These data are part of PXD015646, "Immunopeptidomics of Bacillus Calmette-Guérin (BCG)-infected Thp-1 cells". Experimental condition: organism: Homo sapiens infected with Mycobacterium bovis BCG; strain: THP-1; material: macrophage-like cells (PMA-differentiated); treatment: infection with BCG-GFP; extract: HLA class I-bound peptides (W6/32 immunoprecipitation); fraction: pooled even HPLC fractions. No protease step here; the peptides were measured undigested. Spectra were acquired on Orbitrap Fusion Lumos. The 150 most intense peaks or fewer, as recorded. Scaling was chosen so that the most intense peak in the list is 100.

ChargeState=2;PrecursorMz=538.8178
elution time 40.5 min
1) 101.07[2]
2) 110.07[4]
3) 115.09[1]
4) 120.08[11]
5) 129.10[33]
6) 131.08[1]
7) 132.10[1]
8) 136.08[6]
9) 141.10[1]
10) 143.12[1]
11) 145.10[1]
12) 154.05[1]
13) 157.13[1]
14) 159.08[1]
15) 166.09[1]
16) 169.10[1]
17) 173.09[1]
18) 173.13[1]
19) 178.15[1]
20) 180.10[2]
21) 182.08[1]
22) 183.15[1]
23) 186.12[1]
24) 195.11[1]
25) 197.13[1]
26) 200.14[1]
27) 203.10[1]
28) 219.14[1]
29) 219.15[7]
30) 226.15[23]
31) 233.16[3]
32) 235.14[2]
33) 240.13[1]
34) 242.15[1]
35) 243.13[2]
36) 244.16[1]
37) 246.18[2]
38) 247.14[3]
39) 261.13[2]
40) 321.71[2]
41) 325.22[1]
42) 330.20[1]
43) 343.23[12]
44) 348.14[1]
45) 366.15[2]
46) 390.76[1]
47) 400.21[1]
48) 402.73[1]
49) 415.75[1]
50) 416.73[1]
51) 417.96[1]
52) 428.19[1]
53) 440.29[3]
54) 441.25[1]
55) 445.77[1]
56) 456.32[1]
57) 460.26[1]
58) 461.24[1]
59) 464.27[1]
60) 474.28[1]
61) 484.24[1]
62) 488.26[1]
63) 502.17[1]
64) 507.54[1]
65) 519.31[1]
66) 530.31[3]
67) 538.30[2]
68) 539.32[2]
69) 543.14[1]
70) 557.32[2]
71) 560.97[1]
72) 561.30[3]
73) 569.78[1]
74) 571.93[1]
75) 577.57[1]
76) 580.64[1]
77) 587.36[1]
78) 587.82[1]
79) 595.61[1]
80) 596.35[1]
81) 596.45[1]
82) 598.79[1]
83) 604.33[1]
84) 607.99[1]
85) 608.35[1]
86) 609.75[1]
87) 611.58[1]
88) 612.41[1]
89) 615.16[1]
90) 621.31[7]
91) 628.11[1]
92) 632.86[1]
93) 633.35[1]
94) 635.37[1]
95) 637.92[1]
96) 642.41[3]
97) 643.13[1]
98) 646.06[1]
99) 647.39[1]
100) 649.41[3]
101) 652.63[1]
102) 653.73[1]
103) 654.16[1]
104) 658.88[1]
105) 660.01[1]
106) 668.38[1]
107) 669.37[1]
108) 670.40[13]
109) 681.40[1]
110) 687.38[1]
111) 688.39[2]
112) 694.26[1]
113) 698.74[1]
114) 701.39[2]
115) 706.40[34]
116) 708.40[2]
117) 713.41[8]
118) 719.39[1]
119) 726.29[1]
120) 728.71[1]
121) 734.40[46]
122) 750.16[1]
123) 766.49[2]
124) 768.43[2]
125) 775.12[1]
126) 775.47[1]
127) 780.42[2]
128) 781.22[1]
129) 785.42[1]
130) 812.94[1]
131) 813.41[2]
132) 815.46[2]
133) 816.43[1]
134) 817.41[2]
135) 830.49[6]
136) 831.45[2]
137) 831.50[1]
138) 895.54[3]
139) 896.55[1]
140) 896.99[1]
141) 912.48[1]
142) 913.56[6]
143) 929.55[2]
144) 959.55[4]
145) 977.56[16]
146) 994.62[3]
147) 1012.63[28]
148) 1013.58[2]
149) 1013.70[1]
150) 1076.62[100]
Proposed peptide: FVARM(+15.99)IPKV (almost certain, 99%)
Modifications: oxidation on M5
Chemical formula: C50H85N13O11S
Precursor error: -0.2 ppm
Explained intensity: 48%
Bonds covered: 7 of 8
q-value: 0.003
Stretches of unproven order: A3-R4
Matched peaks: 120.08 F immonium, 219.15 a2, 246.18 y2, 247.14 b2, 325.22 y3-H2O, 343.23 y3, 415.75 y7^2, 456.32 y4, 474.28 b4, 488.26 int ARM(+15.99)I, 557.32 b5-CH4SO, 621.31 b5, 670.40 b6-CH4SO, 706.40 a6, 734.40 b6, 766.49 y7-CH4SO, 830.49 y7, 831.45 b7, 929.55 y8, 959.55 b8, 1076.62 precursor